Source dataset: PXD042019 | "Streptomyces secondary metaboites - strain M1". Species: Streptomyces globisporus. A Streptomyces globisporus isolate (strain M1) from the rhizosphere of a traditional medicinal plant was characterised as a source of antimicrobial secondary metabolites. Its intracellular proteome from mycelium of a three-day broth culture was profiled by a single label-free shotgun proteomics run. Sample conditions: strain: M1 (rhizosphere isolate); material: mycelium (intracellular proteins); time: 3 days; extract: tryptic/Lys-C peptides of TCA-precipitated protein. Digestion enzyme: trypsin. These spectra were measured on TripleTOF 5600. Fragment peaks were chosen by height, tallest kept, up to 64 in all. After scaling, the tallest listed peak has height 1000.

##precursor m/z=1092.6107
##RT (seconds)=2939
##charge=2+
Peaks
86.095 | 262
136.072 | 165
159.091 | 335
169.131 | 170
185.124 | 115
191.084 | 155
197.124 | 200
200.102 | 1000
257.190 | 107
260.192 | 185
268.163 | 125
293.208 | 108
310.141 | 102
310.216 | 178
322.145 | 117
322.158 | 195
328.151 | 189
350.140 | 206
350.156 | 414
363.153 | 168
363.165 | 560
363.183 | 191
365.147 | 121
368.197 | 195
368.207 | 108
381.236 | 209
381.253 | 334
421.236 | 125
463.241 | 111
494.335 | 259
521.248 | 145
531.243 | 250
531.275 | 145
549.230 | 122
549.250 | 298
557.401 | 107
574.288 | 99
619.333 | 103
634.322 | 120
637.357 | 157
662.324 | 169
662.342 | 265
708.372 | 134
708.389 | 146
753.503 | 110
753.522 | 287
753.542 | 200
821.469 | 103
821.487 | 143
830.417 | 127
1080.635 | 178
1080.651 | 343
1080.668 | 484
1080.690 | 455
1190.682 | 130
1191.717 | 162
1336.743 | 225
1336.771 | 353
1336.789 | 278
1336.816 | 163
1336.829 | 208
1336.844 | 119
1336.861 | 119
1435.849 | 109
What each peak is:
260.192,y2
557.401,y5
753.522,y7
1080.668,y10
1336.789,y13
1435.849,y14
200.102,b2
363.165,b3
549.250,b4
662.324,b5
1191.717,y11-NH3
531.243,b4-H2O
830.417,b7-H2O
521.248,a4
310.141,internal-PTE-H2O
328.151,internal-PTE
494.335,internal-PVLAI
637.357,internal-PTEPVL
86.095,imm L/I
159.091,imm W
First choice: AQYWLSVGAQPTEPVLAILK (secure, 99%)
PTMs: none | Calculated monoisotopic mass: 2183.1990 Da | Bond coverage: 10 of 19 | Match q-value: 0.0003 | Stretches of unproven order: A1-Q2, G8-Q10, P11-E13, P14-V15, L16-I18, L19-K20